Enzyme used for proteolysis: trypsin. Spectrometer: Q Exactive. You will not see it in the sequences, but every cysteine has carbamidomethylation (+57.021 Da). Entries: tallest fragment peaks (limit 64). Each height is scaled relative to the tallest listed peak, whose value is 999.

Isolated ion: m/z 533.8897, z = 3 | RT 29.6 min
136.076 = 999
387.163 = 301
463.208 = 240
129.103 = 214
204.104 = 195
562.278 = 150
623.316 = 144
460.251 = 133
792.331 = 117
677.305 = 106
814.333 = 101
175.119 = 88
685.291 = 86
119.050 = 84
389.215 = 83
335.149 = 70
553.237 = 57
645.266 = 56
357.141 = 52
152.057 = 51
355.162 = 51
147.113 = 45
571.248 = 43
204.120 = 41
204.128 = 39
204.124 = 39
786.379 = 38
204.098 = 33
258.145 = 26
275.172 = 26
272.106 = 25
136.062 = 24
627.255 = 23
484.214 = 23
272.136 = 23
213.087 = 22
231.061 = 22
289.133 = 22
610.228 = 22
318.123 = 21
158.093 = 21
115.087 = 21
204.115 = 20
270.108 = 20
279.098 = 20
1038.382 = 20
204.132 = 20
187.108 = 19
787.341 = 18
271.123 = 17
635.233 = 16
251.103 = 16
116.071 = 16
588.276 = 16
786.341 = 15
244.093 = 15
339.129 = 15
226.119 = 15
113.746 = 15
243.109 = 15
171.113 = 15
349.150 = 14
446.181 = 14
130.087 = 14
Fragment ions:
y1	175.12
y2	335.15
y3	463.21
y4	562.28
y5	677.31
y6	792.33
b2	289.13
b6	645.27
b9	1038.38
y1-NH3	158.09
y2-NH3	318.12
y3-NH3	446.18
b2-H2O	271.12
b2-NH3	272.11
b6-H2O	627.26
internal-PD	213.09
internal-DD	231.06
internal-SY	251.10
internal-PDG	270.11
internal-YD	279.10
internal-PDGS	357.14
internal-PDGSYD	635.23
immonium Y	136.08
Proposed sequence: CKPDGSYDDVQCR (98%)
Modifications: only the fixed ones
Theoretical neutral mass: 1598.6453 Da
Precursor error: +1.2 ppm
Intensity explained: 50%
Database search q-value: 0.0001
Order not shown by the fragments: C1-K2, P3-S6
Further peaks fit a co-eluting peptide: RDDPSNEYYANQK [z=3] - y1 147.11, b2 272.14, y2 275.17, b3 387.16, y3 389.22, y4 460.25, b4 484.21, b5 571.25, y5 623.32, b6 685.29, y6 786.38, b7 814.33